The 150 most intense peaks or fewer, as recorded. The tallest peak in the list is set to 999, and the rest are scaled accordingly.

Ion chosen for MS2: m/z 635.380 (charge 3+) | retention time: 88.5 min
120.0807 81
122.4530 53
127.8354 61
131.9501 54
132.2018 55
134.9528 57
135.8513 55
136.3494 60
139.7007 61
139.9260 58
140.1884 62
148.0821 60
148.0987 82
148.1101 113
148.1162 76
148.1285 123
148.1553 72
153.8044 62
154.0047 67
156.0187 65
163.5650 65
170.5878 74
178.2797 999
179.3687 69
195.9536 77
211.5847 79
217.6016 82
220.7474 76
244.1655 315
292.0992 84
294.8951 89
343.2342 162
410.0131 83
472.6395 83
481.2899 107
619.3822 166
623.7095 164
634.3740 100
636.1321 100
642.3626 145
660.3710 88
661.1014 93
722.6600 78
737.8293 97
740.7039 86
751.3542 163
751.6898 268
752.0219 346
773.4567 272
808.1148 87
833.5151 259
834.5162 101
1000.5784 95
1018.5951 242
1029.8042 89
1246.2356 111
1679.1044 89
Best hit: QIFASLLLGQTLYIVPK
Match confidence: confident, 99%
PTMs: none | Monoisotopic mass: 1903.1183 Da | Bond coverage: 8 of 16 | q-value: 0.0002 | Observed mass: 1903.118 Da | Order not shown by the fragments: Q1-L6, T11-L12, Y13-I14, P16-K17
Marked peaks: 120.0807 [imm F]; 244.1655 [y2]; 343.2342 [y3]; 481.2899 [y8^2+]; 619.3822 [y5]; 642.3626 [b6-18]; 660.3710 [b6]; 773.4567 [b7]; 833.5151 [y7]; 834.5162 [y7 13C]; 1000.5784 [y9-18]; 1018.5951 [y9]

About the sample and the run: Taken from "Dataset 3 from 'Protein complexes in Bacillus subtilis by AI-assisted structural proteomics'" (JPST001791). The sample originates from Bacillus subtilis subsp. subtilis str. 168. Recorded for this sample: strain: 168; material: cells, soluble proteome; treatment: in-cell crosslinking with DSSO; extract: crosslinked peptides enriched by cation exchange and size exclusion chromatography. The protease here was trypsin. The peptides were measured on Orbitrap Fusion Lumos.